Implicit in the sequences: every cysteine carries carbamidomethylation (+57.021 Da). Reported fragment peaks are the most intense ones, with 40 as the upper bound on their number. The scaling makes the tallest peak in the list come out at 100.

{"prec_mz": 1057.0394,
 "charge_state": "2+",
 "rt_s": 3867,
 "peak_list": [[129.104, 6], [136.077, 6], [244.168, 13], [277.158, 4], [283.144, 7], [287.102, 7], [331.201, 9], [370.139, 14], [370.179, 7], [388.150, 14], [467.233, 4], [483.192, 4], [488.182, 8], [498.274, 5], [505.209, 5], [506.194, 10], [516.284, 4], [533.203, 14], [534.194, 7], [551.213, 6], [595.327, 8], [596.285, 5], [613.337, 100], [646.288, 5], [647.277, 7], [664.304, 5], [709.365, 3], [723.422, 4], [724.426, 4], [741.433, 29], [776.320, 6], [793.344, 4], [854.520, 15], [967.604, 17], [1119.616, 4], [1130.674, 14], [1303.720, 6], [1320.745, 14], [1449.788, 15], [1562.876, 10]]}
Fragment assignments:
1449.788 → y_12+
1562.876 → y_13+ +L
287.102 → b_3+ +DGN
388.150 → b_4+ +T
551.213 → b_5+ +Y
664.304 → b_6+ +L
370.139 → b_4-H2O+
533.203 → b_5-H2O+
534.194 → b_5-NH3+
646.288 → b_6-H2O+
647.277 → b_6-NH3+
283.144 → PGQ internal
136.077 → immonium Y
Likeliest peptide: DGNTYLSWLQQRPGQPPR
Conf.: tentative, 60%

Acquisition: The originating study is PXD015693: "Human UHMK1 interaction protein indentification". Biological source: Homo sapiens. Recorded for this sample: strain: HEK293T; material: cells; extract: anti-Flag M2 immunoprecipitate, SDS-PAGE gel; method: LCQ Classic ion trap MS/MS. Proteins were subjected to digestion with trypsin. Note that fragmentation was by HCD.